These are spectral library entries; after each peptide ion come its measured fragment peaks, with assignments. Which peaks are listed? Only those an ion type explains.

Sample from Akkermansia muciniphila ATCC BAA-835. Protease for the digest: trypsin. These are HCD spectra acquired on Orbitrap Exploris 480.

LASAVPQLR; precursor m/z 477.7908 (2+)
131.083: 2 internal AS-CO
157.133: 29 a2
158.093: 1 y1-NH3
159.077: 5 internal AS
175.119: 6 y1
185.128: 21 b2
212.102: 4 internal ASA-H2O
230.114: 2 internal ASA
240.136: 2 internal SAV-H2O
254.151: 5 b3-H2O
257.160: 8 y4++
258.144: 4 internal SAV
272.160: 5 b3
288.205: 1 y2
306.696: 3 y5++
325.187: 10 b4-H2O
329.182: 4 internal ASAV
339.204: 2 internal PQL
343.196: 6 b4
412.244: 3 y8-H2O++
414.272: 3 a5
416.261: 1 y3
424.255: 3 b5-H2O
442.264: 1 b5
468.789: 2 precursor-H2O++
496.287: 9 y4-NH3
513.314: 100 y4
612.383: 20 y5
683.418: 16 y6
770.451: 86 y7
823.475: 3 y8-H2O
841.489: 25 y8
Reliability: 99%